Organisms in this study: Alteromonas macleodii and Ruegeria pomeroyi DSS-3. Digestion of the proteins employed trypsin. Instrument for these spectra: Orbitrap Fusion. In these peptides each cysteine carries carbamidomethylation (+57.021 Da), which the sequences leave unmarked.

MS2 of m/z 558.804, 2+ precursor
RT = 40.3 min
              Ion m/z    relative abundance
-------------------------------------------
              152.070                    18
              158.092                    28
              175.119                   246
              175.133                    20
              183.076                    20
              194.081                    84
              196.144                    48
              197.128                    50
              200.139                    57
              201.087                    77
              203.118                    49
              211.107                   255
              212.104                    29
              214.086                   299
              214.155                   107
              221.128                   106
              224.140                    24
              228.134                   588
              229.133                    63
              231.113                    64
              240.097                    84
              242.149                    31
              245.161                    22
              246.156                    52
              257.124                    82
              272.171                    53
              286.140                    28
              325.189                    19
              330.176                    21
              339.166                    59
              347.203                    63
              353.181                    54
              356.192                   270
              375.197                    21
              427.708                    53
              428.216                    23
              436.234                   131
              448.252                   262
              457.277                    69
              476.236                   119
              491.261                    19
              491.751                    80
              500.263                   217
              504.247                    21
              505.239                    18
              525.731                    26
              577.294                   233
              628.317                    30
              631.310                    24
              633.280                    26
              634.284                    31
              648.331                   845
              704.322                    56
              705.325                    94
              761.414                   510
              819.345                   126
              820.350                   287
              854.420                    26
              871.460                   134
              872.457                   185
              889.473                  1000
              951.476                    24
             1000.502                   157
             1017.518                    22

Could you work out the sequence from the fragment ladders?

The precursor at m/z 558.804, charge 2+, has a neutral mass of 1115.593 Da.

Stepping through the y ions from the C-terminus, beginning from water plus a proton (19.018):
y1 175.119: +156.101 = R
y2 246.156: +71.037 = A
y3 347.203: +101.047 = T
y4 448.252: +101.049 = T
y5 577.294: +129.042 = E
y6 648.331: +71.037 = A
y7 761.414: +113.083 = L/I
y8 889.473: +128.059 = Q
From the final y ion to the full peptide (MH+): 227.13 = a gap (could be A + R, or L/I + N, or Q + V, in either order)

Reading the b ions from the N-terminus, with a proton (1.007) as the start:
b2 228.134: +227.127 = a gap (could be A + R, or L/I + N, or Q + V, in either order)
b3 356.192: +128.058 = Q
b(n) 871.460: +515.268 = a gap of unknown composition
Last b -> MH+ - H2O (whole peptide): 227.13 = a gap (could be A + R, or L/I + N, or Q + V, in either order)

Sequence with mass gaps: [227.127 Da]QLAETTAR. Leu and Ile weigh the same, so both are written L.

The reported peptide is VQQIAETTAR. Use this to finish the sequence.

Gap 227.127 -> VQ (227.127)
Total: 1115.593 Da calculated, 1115.593 Da from the precursor.

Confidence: confident, 99%
Explained peaks:
ion	m/z
y1-NH3	158.092
y1	175.119
int. AE-H2O	183.076
a2	200.139
int. AE	201.087
b2-NH3	211.107
int. QI-CO	214.155
b2	228.134
int. QI	242.149
y2	246.156
int. QQ	257.124
y3-NH3	330.176
b3-NH3	339.166
y3	347.203
b3	356.192
y8-H2O++	436.234
y4	448.252
y9-H2O++	500.263
y5	577.294
y6-NH3	631.310
y6	648.331
y7	761.414
b8-NH3	854.420
b8	871.460
y8	889.473
y9-NH3	1000.502
Another precursor seems to contribute: FM(+15.99)DAEEAER (2+, m/z 557.23): y3 375.197, y5 633.280, y6 704.322, y7 819.345